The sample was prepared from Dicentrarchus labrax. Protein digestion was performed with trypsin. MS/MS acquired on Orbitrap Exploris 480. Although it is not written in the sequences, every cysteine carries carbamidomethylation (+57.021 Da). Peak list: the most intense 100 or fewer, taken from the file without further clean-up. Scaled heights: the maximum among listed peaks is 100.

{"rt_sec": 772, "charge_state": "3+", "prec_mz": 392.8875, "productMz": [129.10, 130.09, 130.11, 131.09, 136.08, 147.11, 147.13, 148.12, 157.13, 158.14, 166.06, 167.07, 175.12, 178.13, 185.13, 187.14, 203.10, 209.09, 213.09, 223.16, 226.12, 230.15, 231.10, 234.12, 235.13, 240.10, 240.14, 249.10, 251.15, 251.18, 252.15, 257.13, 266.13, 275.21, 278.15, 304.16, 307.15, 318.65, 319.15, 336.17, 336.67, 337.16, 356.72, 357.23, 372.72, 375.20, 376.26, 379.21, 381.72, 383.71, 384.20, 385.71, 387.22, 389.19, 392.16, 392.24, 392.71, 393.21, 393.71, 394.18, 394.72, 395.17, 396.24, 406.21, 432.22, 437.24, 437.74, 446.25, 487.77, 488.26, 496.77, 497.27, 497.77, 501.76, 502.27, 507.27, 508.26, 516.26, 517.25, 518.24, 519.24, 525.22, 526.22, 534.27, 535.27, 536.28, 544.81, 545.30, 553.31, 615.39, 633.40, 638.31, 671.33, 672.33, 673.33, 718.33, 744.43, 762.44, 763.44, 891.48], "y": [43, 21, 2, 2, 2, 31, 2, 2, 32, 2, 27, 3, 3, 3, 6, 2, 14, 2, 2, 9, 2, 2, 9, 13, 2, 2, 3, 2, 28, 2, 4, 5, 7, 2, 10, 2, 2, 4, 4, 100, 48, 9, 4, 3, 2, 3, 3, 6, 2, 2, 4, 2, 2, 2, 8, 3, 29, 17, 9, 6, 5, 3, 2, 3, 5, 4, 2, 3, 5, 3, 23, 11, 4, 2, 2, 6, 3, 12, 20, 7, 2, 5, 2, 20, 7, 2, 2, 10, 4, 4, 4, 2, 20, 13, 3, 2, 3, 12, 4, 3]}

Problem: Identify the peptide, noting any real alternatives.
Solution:
- ALTEEEKTKK [99%]

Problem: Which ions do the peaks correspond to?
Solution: 129.10 = y1-H2O, 130.09 = y1-NH3, 130.11 = y1-H2O isotope, 131.09 = y1-NH3 isotope, 147.11 = y1, 148.12 = y1 isotope, 157.13 = a2, 158.14 = a2 isotope, 185.13 = b2, 275.21 = y2, 372.72 = y6-H2O++, 376.26 = y3, 381.72 = y6++, 387.22 = p-NH3+++, 437.24 = y7-H2O++, 437.74 = y7-H2O++ isotope, 446.25 = y7++, 487.77 = y8-H2O++, 488.26 = y8-NH3++, 496.77 = y8++, 497.27 = y8++ isotope, 497.77 = y8++ 2nd isotope, 507.27 = b9-NH3++, 553.31 = y9++, 615.39 = y5-H2O, 633.40 = y5, 744.43 = y6-H2O, 762.44 = y6, 763.44 = y6 isotope, 891.48 = y7

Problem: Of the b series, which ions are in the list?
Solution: b2.

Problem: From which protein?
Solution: Complement component 5 (A0A8P4K0Z8), residues 718 to 727; the same sequence is also encoded elsewhere (other genes: 2).